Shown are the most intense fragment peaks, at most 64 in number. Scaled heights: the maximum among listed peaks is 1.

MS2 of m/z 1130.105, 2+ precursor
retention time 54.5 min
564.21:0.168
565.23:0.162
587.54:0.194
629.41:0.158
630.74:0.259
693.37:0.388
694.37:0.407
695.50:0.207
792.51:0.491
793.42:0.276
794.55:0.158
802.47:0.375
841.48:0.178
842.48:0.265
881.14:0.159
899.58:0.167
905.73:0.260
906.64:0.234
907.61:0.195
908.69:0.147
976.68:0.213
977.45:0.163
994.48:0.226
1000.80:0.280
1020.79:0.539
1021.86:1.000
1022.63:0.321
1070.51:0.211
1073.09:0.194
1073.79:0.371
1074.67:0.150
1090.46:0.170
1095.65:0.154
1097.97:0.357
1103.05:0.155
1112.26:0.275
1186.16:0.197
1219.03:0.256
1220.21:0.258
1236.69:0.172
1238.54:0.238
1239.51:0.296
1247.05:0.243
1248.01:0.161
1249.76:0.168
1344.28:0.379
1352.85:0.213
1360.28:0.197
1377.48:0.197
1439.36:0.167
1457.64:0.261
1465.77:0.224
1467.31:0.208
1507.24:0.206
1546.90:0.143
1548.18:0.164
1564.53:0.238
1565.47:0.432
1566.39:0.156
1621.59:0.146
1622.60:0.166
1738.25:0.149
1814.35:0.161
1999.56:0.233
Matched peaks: y_6 (587.54); y_8 +TN (802.47); y_11 +GTI (1073.79); b_8 (899.58); b_14 (1457.64); y_11 M+1 (1074.67)
Peptide: VILVDDMIDTAGTITNAANALK (highly likely)
Modified residues: none
Explained intensity: 10%
Bonds covered: 4 of 21
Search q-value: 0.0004
Protein match: Ribose-phosphate pyrophosphokinase (prs_2, A0A136WBG1)
Location: 222-243
Taxon: Anaerotignum neopropionicum
Observed mass: 2258.195 Da
Stretches of unproven order: V1-I8, D9-A11, G12-I14, T15-N16, A17-K22

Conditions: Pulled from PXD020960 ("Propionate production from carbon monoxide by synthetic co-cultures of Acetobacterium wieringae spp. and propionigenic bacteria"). Species in the dataset: Acetobacterium wieringae and Anaerotignum neopropionicum DSM 3847. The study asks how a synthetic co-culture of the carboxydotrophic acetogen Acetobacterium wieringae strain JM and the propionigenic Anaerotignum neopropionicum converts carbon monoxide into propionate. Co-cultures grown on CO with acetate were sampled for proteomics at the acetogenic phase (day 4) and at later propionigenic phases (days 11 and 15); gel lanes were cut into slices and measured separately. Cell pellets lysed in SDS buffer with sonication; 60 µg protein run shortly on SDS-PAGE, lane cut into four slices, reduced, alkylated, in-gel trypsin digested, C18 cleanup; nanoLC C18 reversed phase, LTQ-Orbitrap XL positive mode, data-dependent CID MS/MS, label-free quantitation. Proteolysis: trypsin. Ion dissociation was performed by CID. Fragments were measured at unit resolution, so match them within 0.5 m/z.